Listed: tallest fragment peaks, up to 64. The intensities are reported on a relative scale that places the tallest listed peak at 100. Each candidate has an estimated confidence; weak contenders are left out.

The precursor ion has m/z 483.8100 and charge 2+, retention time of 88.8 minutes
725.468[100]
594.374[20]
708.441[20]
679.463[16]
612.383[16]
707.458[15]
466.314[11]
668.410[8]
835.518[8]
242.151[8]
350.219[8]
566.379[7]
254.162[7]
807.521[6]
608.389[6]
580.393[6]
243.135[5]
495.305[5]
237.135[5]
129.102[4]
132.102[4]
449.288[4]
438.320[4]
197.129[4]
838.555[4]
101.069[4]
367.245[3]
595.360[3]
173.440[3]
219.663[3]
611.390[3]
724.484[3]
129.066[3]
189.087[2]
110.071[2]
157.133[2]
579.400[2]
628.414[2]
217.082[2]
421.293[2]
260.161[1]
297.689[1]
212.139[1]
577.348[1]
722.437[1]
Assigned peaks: 101.069 is a2; 129.066 is b2; 132.102 is y1; 242.151 is b3; 243.135 is y2-NH3; 254.162 is int. PR; 260.161 is y2; 367.245 is int. IPR; 466.314 is int. PRLV; 495.305 is b5; 580.393 is a6; 594.374 is int. PRLVQ; 608.389 is b6; 611.390 is y5-NH3; 628.414 is y5; 679.463 is a7; 707.458 is b7; 708.441 is y6-NH3; 725.468 is y6; 807.521 is a8; 835.518 is b8; 838.555 is y7
Possible identities:
- GAIPRLVQL (0.99)
Mods: none
Molecular formula: C44H79N13O11
Precursor mass error: +3.4 ppm
Bonds covered: 7 of 8
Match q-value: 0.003
From protein: Catenin beta-1 (CTNNB1, P35222)
Location: 531-539
Measured neutral mass: 965.605 Da
Residues whose order the peaks leave open: G1-A2

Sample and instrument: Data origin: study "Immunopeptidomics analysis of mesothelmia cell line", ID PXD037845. The sample was obtained from Homo sapiens. No protease step here; the peptides were measured undigested. Tandem mass spectra were obtained on Orbitrap Fusion.